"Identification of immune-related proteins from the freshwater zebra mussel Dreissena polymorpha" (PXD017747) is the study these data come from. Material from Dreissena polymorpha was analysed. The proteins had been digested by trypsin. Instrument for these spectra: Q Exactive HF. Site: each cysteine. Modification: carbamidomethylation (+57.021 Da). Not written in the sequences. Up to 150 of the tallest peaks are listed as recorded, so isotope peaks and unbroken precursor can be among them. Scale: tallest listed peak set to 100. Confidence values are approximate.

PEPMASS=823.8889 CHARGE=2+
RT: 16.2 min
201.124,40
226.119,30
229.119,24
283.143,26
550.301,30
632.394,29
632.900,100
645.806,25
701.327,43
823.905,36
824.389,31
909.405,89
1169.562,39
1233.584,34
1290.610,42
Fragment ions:
- 550.301: y4
- 909.405: y7 +DED
- 1233.584: y10 +PQV
- 1290.610: y11 +G
- 645.806: y11++
- 229.119: b2 +VE
- 701.327: y12-NH3++
- 201.124: a2
- 226.119: int PQ
- 283.143: int QGP
What it could be:
#1 VEQGPQVDEDQM[Oxidation]KK [90%]
PTMs: oxidation on M12
Molecular formula: C67H111N19O27S
Calculated monoisotopic mass: 1645.7618 Da
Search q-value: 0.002
Precursor neutral mass: 1645.763 Da